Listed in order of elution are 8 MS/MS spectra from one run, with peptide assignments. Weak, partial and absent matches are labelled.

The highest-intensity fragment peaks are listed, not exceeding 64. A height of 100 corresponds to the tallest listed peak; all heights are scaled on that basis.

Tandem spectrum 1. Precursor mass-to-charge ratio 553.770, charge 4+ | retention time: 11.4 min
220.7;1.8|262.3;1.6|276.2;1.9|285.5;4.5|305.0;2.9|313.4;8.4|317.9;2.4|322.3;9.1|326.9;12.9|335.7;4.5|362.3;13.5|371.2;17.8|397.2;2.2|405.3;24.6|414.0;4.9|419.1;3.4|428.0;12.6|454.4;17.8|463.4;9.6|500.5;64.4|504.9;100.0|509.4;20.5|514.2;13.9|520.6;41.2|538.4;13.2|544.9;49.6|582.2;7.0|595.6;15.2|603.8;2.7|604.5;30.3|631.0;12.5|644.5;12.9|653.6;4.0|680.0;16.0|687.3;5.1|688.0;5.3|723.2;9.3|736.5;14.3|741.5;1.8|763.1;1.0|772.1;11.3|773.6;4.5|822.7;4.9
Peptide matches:
1) (tmt)-THTTALAGRS(ph)PS(ph)PASGRR (prob. 0.60)
2) (tmt)-THTTALAGRS(ph)PSPAS(ph)GRR (prob. 0.25)
3) (tmt)-THTTALAGRSPS(ph)PAS(ph)GRR (prob. 0.15)
These differ only in where the modification sits.
Marked peaks, taking the likeliest candidate:
604.5,b10-H3PO4++
454.4,y8++ or b7-H2O++
371.2,b5++ or y3-NH3+
680.0,y12++
736.5,y13++ or b12-H3PO4++
644.5,y11++ or b10-H2O++
428.0,b6++
631.0,y12-H3PO4++
772.1,y14++
463.4,b7++
723.2,y14-H3PO4++ or b5-H2O+
322.3,y6++
687.3,y13-H3PO4++
822.7,y15++
335.7,b4++
773.6,y15-H3PO4++

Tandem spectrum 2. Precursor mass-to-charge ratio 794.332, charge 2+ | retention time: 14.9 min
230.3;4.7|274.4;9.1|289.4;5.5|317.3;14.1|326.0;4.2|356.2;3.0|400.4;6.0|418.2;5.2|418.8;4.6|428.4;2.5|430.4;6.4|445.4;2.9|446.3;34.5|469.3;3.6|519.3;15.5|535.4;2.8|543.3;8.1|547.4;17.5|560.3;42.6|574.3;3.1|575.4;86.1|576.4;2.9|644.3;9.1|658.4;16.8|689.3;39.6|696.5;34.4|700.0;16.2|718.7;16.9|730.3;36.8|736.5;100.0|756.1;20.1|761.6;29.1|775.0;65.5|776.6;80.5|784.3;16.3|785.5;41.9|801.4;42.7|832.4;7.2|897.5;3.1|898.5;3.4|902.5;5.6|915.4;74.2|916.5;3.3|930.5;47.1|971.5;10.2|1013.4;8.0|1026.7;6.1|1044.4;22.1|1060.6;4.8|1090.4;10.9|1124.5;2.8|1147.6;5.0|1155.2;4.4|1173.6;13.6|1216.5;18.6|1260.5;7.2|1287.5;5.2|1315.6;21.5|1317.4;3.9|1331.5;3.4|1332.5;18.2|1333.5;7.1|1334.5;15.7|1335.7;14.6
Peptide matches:
1) (tmt)-DTET(ph)VYS(ph)EVR (prob. 0.80)
2) (tmt)-DTETVY(ph)S(ph)EVR (prob. 0.10)
3) (tmt)-DTET(ph)VY(ph)SEVR (prob. 0.05)
These differ only in where the modification sits.
Marked peaks, taking the likeliest candidate:
575.4,b3+
915.4,y7-H3PO4+
785.5,precursor-H2O++
446.3,b2+
1044.4,y8-H3PO4+
1315.6,b9-H3PO4+
756.1,b4+
1216.5,b8-H3PO4+
547.4,a3+
658.4,b4-H3PO4+
317.3,a1+
274.4,y2+
1013.4,y7+
832.4,y6+
418.2,a2+
916.5,y7-H3PO4+ isotope
576.4,b3+ isotope
1124.5,y8-H2O+
428.4,b2-H2O+

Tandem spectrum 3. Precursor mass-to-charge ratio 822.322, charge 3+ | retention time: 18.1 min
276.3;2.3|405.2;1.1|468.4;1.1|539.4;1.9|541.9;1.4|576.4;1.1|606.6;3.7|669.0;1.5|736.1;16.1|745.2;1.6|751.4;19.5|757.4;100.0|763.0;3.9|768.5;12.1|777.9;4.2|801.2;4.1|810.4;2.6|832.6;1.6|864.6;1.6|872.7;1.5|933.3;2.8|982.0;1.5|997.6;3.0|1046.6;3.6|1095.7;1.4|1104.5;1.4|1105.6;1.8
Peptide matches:
1) (tmt)-NFDEES(ph)NAS(ph)M(ox)STARDETR (prob. 0.75)
2) (tmt)-NFDEES(ph)NASM(ox)S(ph)TARDETR (prob. 0.10)
3) something unlisted (prob. 0.15)
These differ only in where the modification sits.
Marked peaks, taking the likeliest candidate:
606.6,b3+
1046.6,b16-H3PO4++
933.3,b6-H3PO4+
276.3,y2+

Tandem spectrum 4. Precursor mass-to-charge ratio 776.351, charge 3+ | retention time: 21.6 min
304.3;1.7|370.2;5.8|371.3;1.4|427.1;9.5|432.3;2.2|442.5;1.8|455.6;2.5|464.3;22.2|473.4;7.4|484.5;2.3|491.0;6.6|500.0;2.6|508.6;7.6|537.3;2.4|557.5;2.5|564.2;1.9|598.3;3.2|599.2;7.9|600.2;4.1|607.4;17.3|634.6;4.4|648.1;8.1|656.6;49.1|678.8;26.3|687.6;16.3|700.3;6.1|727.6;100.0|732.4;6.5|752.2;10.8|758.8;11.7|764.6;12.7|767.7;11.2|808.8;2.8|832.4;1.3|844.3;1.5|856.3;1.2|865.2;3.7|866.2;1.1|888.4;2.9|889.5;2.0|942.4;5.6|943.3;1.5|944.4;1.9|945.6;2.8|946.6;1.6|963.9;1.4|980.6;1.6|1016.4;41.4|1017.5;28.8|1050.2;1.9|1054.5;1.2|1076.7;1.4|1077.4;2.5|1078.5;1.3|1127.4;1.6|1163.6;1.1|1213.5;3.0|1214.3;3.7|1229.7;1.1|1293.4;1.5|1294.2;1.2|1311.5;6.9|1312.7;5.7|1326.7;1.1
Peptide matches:
1) (tmt)-GSYYSTGAPSGQTELS(ph)QER (prob. 0.95)
Residues the ladder does not order: G1-Y3, S5-T6, G7-A8, S10-Q12, T13-L15, S16-R19
Marked peaks:
656.6,y11++
1016.4,b8+
1017.5,b8+ isotope
607.4,y11-H3PO4++
599.2,y4+
1311.5,y11+
700.3,b4+
1312.7,y11+ isotope
942.4,y7+
600.2,y4+ isotope
1214.3,y10+
1213.5,y11-H3PO4+
888.4,b6+
557.5,b9++
537.3,b3+
889.5,b6+ isotope
943.3,y7+ isotope
844.3,y7-H3PO4+

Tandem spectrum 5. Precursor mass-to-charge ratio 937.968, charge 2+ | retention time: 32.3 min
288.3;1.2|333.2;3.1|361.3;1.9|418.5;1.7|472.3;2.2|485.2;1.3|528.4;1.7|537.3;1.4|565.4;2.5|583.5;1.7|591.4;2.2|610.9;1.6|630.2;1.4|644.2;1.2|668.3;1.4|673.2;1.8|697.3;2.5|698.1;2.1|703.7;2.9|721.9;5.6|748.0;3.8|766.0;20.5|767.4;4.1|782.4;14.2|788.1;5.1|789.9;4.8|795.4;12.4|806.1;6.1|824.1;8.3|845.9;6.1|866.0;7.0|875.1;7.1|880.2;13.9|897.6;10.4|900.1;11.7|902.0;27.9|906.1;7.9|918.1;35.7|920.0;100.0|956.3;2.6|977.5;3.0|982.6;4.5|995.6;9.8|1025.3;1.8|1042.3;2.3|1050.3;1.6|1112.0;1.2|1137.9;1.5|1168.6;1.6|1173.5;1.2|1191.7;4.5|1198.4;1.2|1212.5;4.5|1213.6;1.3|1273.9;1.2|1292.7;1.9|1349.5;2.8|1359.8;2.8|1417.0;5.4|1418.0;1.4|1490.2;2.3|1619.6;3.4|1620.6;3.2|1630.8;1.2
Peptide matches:
1) (tmt)-MGFTEVTPVTGAS(ph)LR (prob. 0.99)
Residues the ladder does not order: M1-F3, T4-E5, V6-T7, P8-R15
Marked peaks:
782.4,y8-H3PO4+
880.2,y8+
795.4,b5+
995.6,b7+
1417.0,y14-H3PO4+
982.6,y10-H3PO4+
1212.5,y12-H3PO4+
767.4,a5+
333.2,a1+
977.5,b7-H2O+
1359.8,y13-H3PO4+
565.4,b3+
1418.0,y14-H3PO4+ isotope
1213.6,y12-H3PO4+ isotope

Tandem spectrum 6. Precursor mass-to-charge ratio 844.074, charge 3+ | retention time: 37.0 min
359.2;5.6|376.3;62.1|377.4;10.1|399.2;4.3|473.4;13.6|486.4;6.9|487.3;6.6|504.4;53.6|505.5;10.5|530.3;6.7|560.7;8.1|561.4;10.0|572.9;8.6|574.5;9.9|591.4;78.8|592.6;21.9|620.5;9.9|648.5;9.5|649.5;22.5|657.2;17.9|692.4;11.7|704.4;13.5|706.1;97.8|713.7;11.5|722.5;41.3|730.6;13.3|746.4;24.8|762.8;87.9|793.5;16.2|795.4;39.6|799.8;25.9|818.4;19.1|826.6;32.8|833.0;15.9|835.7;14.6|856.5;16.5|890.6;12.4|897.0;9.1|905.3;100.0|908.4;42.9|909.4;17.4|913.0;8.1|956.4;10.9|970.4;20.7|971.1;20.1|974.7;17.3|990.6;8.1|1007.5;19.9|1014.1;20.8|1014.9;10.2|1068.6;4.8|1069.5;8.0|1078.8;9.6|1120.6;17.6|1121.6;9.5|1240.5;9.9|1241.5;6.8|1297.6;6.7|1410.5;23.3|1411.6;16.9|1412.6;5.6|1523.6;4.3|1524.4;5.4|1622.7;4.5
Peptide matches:
1) (tmt)-EANNC(cam)SS(ph)PAGILVDAMSQK(tmt) (prob. 0.65)
2) (tmt)-EANNC(cam)S(ph)SPAGILVDAMSQK(tmt) (prob. 0.30)
These differ only in where the modification sits.
Marked peaks, taking the likeliest candidate:
905.3,b15++ or b6+
706.1,b11++
762.8,b12++ or b13-H3PO4++
591.4,y3+
376.3,y1+
504.4,y2+
908.4,y6+
722.5,y4+
1410.5,b11+
649.5,b10++
592.6,y3+ isotope
1014.1,b17++
970.4,b16++
1007.5,y7+
818.4,b5+
1120.6,y8+
909.4,y6+ isotope
1411.6,b11+ isotope
793.5,y5+
704.4,y4-H2O+
890.6,y6-H2O+
713.7,b12-H3PO4++
505.5,y2+ isotope
377.4,y1+ isotope
574.5,y3-NH3+
1240.5,b9+
1121.6,y8+ isotope
990.6,y7-NH3+
486.4,y2-H2O+
1241.5,b9+ isotope
1297.6,b10+
359.2,b1+
1622.7,b13+
1523.6,b12+

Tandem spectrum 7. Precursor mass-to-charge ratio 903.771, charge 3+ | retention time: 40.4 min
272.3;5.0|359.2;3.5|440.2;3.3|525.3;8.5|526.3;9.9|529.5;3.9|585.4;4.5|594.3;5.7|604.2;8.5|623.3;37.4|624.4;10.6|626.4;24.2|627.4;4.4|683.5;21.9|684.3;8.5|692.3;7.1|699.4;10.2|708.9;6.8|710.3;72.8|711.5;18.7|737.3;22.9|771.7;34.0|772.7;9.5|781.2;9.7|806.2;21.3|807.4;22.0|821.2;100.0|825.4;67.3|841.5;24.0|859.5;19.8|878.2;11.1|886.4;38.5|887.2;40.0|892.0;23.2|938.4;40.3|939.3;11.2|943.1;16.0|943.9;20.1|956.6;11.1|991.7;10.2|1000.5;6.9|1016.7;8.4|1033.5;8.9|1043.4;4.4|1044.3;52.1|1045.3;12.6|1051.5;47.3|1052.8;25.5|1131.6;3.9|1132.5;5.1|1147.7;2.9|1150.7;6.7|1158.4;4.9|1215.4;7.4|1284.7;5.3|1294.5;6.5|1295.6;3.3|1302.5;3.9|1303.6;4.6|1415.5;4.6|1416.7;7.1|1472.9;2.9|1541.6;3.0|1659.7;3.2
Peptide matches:
1) (tmt)-EGPLGWSSDGSLGSVLLDSPSS(ph)PR (prob. 0.80)
2) (tmt)-EGPLGWSSDGSLGSVLLDSPS(ph)SPR (prob. 0.15)
These differ only in where the modification sits.
Marked peaks, taking the likeliest candidate:
821.2,b15-H2O++
710.3,y6+
825.4,y7+
1044.3,b19++
1051.5,y9+
938.4,y8+
886.4,b16++
623.3,y5+
771.7,b14-H2O++
626.4,b4+
841.5,a6+
737.3,b13++
807.4,y7-H2O+
683.5,b5+
711.5,y6+ isotope
943.1,b17++
939.3,y8+ isotope
956.6,b7+
624.4,y5+ isotope
699.4,b12-H2O++ or y14-H3PO4++
991.7,b18-H2O++
526.3,y4+
1033.5,y9-H2O+ or y20-H2O++
684.3,b5+ isotope
525.3,y5-H3PO4+
692.3,y6-H2O+
1000.5,b18++
1150.7,y10+
1294.5,y12+
1284.7,b11-H2O+
1132.5,y10-H2O+
272.3,y2+
627.4,b4+ isotope
359.2,b1+
1295.6,y12+ isotope
1472.9,b13+
1147.7,y22++

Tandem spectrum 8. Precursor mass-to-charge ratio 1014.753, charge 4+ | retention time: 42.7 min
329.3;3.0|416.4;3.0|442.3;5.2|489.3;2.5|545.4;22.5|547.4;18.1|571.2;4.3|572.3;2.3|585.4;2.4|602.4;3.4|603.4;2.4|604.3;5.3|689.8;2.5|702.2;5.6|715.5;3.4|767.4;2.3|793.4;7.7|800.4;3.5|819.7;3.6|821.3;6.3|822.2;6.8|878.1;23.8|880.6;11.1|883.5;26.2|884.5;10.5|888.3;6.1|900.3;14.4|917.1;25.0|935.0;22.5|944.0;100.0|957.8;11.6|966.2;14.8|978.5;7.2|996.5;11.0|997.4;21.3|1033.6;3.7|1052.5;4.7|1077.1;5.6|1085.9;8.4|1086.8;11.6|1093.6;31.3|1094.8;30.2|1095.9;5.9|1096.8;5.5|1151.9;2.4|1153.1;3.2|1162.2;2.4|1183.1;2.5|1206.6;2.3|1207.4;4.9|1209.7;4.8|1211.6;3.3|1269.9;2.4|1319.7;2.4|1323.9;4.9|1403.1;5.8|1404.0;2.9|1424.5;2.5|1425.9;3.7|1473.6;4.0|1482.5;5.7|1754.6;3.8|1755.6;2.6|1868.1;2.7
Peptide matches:
1) (tmt)-VSEPGTSSQQS(ph)DEILSESPSPSDPVLPLPALIQEGR (prob. 0.30)
2) (tmt)-VSEPGTSS(ph)QQSDEILSESPSPSDPVLPLPALIQEGR (prob. 0.25)
3) (tmt)-VSEPGTS(ph)SQQSDEILSESPSPSDPVLPLPALIQEGR (prob. 0.25)
4) something unlisted (prob. 0.20)
These differ only in where the modification sits.
Marked peaks, taking the likeliest candidate:
944.0,y18++
1093.6,y10+
883.5,y8+
878.1,b14++
545.4,b3+
547.4,y10++
1086.8,y21-NH3++
996.5,y9+
884.5,y8+ isotope
1085.9,b18++ or b19-H3PO4++
702.2,y13++
1077.1,b18-H2O++
442.3,y8++
1754.6,b14+
800.4,b6+
715.5,y6+
602.4,y5+
329.3,b1+
1868.1,y18-H2O+
1755.6,b14+ isotope
489.3,y4+
1151.9,y22++

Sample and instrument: Derived from Homo sapiens. RIPA lysis, FASP trypsin/LysC digestion, TMT10-plex labelling, TiO2 and Fe-NTA phosphopeptide enrichment, basic pH RP fractionation into 18 super-fractions, nanoLC C18, Orbitrap Fusion Lumos SPS-MS3. Recorded for this sample: strain: ALL-5 primary acute lymphoblastic leukemia cells; material: cells (G1 phase, elutriated); health: acute lymphoblastic leukemia; medium: Iscove's Modified Dulbecco's Medium with supplements; extract: phosphopeptide enriched (TiO2 and Fe-NTA). Protein digestion was performed with trypsin. The instrument was Orbitrap Fusion Lumos. Low-resolution MS/MS; allow 0.5 m/z on fragment masses.